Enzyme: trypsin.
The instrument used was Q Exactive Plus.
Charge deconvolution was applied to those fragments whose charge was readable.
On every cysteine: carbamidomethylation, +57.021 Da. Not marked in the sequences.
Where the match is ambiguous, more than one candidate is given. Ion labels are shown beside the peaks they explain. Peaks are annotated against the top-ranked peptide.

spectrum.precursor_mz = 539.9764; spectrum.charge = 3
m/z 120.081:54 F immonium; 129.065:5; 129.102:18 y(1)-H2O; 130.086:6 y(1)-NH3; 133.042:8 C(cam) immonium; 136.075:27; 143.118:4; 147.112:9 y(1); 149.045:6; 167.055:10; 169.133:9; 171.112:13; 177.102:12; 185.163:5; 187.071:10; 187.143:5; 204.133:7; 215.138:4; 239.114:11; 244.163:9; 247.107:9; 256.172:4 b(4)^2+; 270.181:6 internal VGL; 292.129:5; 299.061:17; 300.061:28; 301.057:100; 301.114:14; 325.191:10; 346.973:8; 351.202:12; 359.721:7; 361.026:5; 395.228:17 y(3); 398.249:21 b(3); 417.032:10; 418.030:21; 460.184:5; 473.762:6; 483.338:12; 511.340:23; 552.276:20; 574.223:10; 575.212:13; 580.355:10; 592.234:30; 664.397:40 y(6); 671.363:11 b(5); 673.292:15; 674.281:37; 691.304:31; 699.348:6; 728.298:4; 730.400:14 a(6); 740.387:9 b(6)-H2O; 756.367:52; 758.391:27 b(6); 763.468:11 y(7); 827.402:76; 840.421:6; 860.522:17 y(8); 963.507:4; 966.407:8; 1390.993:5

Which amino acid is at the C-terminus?
Lysine (K).

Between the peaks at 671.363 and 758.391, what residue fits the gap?
The gap amounts to 87.028; the matching residue is serine (S) at residue mass 87.032.

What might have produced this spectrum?
1. RIQLCSPVGLVFTK	very high

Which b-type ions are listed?
b3, b4, b5 and b6.